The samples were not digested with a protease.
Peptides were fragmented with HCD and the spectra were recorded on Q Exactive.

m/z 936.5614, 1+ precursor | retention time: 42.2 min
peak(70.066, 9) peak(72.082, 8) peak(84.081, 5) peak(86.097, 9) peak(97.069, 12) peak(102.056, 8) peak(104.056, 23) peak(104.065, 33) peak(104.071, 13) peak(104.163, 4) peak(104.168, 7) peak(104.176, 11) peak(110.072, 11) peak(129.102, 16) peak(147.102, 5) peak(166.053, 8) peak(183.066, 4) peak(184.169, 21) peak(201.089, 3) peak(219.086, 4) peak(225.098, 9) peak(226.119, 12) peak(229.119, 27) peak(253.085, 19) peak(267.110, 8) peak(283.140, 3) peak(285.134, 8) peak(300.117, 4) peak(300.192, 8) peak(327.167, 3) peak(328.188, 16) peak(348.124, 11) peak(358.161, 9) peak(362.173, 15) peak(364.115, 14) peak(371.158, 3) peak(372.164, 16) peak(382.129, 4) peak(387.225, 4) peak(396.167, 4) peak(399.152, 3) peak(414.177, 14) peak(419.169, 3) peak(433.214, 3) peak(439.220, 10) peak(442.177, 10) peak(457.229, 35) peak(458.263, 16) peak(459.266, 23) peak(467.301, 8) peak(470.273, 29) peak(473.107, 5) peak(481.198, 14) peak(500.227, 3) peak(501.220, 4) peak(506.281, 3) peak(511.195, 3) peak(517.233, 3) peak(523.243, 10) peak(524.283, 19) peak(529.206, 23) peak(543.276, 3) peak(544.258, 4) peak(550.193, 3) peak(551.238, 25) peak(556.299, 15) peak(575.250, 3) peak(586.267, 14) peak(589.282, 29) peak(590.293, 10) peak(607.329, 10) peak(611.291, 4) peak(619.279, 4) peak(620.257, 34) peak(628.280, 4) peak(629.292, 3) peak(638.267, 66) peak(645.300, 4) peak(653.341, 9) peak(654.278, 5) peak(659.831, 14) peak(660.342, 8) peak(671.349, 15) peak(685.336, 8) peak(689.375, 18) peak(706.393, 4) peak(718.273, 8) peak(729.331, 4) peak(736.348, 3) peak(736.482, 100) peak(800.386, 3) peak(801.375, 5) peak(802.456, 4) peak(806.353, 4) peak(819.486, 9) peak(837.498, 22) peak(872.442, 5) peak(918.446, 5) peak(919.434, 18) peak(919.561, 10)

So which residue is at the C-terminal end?
V, valine.

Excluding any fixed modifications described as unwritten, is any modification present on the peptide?
None.

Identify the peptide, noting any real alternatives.
AEIRHVLV
Confidence: very strong, 98%

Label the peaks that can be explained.
V immonium = 72.082, L/I immonium = 86.097, E immonium = 102.056, H immonium = 110.072, b2 = 201.089, y4 = 467.301, b4 = 470.273, b5-NH3 = 590.293, b5 = 607.329, b6-NH3 = 689.375, b6 = 706.393, y6 = 736.482, b7-NH3 = 802.456, b7 = 819.486

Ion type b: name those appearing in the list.
b2, b4, b5, b6 and b7.

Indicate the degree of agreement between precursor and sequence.
Calculation gives m/z 936.5625, hence an error of -1.2 ppm.

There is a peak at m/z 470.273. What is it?
Identity of m/z 470.273: b4 - the first 4 residues (AEIR), charge 1+.